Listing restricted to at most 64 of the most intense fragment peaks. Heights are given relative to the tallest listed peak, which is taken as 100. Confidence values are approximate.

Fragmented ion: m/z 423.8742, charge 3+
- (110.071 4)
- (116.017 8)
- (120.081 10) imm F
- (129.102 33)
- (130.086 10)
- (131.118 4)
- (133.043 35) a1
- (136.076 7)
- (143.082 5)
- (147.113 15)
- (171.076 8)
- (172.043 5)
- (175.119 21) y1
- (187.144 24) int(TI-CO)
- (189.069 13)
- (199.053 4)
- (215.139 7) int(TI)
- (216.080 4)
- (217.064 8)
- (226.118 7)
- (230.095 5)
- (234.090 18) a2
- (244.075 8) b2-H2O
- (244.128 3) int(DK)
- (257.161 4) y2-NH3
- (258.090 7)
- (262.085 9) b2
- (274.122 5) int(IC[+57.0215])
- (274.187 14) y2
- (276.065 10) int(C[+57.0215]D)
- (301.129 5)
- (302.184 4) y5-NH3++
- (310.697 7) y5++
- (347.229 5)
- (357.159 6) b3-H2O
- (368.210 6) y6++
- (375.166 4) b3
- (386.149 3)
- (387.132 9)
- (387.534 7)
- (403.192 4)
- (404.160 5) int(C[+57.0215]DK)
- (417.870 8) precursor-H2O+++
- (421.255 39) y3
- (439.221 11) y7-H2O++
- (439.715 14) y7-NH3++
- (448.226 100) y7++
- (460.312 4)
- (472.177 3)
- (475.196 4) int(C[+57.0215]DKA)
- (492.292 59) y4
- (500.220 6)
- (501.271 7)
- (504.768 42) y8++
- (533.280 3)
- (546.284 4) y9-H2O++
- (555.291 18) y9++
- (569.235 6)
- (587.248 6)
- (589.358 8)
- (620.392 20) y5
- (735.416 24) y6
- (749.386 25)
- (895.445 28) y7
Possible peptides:
  C[+57.0215]TIC[+57.0215]DKAFVR (secure, 99%)
Modified residues: carbamidomethylation on C1 and carbamidomethylation on C4
Formula: C53H88N16O16S2
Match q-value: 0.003

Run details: Peptides were fragmented with HCD and the spectra were recorded on Orbitrap Fusion ETD. The peptides are synthetic standards.